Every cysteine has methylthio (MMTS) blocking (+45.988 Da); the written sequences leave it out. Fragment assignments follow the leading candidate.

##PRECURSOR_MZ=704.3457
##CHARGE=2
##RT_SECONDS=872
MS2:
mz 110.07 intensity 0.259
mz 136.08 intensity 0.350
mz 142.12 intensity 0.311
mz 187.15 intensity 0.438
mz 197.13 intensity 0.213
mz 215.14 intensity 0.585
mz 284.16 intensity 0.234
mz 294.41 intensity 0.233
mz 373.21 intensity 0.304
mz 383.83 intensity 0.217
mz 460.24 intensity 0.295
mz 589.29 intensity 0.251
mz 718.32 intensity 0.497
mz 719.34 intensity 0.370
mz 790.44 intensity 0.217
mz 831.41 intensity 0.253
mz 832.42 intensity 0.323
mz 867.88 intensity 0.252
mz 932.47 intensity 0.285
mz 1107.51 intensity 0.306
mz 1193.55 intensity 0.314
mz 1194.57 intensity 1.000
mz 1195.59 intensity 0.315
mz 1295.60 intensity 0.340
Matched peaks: 373.21 is y3 +PEK; 460.24 is y4 +S; 589.29 is y5 +E; 718.32 is y6 +E; 831.41 is y7 +I; 932.47 is y8 +T; 1193.55 is y11 +SSS; 215.14 is b2 +LT; 197.13 is b2-H2O; 284.16 is b3-H2O; 187.15 is a2
Putative peptide: LTSSSTIEESPEK [99%]
Modifications: none
Chemical formula: C58H98N14O26
Mass error: -0.6 ppm
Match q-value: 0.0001
Species: Saccharomyces cerevisiae
Residues the ladder does not order: L1-T2, P11-K13

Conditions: Species of origin: Saccharomyces cerevisiae. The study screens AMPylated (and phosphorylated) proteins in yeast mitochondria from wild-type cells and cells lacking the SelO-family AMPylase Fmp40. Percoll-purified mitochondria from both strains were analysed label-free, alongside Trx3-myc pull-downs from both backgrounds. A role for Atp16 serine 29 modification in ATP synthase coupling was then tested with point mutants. Conditions of this sample: material: mitochondria; method: Orbitrap Exploris 480, DDA positive mode. Digestion enzyme: trypsin.